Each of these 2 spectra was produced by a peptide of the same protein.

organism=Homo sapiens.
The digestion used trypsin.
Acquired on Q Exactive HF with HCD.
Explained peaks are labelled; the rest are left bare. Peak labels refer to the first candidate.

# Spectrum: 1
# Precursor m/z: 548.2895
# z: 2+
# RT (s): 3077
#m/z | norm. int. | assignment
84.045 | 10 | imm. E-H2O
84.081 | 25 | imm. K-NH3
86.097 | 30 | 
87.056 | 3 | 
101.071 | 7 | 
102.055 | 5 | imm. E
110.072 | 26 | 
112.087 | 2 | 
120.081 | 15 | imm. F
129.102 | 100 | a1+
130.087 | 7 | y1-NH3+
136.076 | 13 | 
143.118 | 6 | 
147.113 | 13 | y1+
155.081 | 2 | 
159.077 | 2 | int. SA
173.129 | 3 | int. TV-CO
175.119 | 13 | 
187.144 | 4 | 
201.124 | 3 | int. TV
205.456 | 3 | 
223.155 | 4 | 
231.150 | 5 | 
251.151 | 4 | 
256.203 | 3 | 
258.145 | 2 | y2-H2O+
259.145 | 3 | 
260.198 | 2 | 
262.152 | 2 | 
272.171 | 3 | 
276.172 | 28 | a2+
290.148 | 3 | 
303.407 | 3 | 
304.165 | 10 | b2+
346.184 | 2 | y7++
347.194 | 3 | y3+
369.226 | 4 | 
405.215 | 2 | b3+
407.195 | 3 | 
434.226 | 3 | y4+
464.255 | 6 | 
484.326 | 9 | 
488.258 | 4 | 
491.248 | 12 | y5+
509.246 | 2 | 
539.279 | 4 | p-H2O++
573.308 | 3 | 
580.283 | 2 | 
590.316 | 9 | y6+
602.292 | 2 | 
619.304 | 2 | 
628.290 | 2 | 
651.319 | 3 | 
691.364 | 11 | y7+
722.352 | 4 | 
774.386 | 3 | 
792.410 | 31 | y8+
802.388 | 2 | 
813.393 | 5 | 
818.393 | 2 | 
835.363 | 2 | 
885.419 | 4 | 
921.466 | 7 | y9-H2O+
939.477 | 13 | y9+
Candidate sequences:
- (cam)-VFTTVGSAEK: fairly confident

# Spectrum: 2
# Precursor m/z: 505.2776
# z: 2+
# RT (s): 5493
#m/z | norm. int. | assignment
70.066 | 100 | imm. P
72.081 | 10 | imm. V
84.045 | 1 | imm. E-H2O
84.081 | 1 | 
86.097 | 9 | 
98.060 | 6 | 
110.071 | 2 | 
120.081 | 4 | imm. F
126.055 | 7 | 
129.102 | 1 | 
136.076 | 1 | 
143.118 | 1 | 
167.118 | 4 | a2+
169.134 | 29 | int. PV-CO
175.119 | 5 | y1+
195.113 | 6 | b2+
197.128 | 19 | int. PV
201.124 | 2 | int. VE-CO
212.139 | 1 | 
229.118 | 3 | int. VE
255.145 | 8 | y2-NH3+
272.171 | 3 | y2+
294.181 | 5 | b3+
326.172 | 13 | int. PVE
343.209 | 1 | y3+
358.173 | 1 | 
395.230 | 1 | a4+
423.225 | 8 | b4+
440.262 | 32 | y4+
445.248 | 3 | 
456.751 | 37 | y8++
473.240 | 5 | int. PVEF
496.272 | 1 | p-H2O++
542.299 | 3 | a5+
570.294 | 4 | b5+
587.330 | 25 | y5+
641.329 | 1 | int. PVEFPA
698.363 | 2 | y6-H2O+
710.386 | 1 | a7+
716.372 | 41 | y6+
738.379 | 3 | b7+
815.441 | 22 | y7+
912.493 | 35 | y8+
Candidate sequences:
- PPVEFPAPR: confident

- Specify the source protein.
  Fatty acid synthase (FASN, P49327).